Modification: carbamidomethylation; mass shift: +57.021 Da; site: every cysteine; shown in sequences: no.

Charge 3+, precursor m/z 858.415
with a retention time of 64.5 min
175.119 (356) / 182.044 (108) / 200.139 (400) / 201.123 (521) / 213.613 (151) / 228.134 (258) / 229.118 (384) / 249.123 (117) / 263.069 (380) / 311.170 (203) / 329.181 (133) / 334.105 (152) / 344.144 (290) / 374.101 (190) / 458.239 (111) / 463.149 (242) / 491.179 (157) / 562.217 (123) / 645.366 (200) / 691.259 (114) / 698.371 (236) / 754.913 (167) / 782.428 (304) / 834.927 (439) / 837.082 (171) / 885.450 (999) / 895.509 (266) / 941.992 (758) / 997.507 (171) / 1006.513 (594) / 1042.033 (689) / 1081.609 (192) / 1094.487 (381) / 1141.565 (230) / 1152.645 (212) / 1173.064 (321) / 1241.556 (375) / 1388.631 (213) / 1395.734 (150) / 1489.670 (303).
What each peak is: y1 = 175.12; a2 = 201.12; b2 = 229.12; int DM(ox) = 263.07; int DM(ox)A = 334.11; b3 = 344.14; int EDM(ox)A = 463.15; b4 = 491.18; b5 = 562.22; y5 = 645.37; b6 = 691.26; y12++ = 698.37; y13++ = 754.91; y6 = 782.43; y14++ = 834.93; p-CH4SO+++ = 837.08; y15++ = 885.45; y7 = 895.51; y16++ = 941.99; y17-H2O++ = 997.51; y17++ = 1006.51; y18++ = 1042.03; y9 = 1081.61; y10 = 1152.65; y20++ = 1173.06; y12 = 1395.73
Leading candidate: VEDM(ox)AELTCLNEASVLHNLKDR, probability 99%
Modifications: oxidation on M4; Calculated monoisotopic mass: 2572.2261 Da; Intensity explained: 73%; From protein: Myosin-10 (Myh10, Q61879); Protein's organism: Mus musculus; Observed mass: 2572.223 Da
Probable second peptide in the scan: NITFFSTNCVEGTAR, 2+, precursor 858.90. Ions: b2 = 228.13; b3 = 329.18; y10 = 1094.49; y11 = 1241.56; y12 = 1388.63; y13 = 1489.67

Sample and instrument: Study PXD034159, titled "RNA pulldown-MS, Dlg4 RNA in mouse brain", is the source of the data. Sample organism: Mus musculus. The sample: material: brain lysate; extract: RNA pulldown eluate (biotin elution). Protease used: trypsin. Data were collected on Q Exactive HF.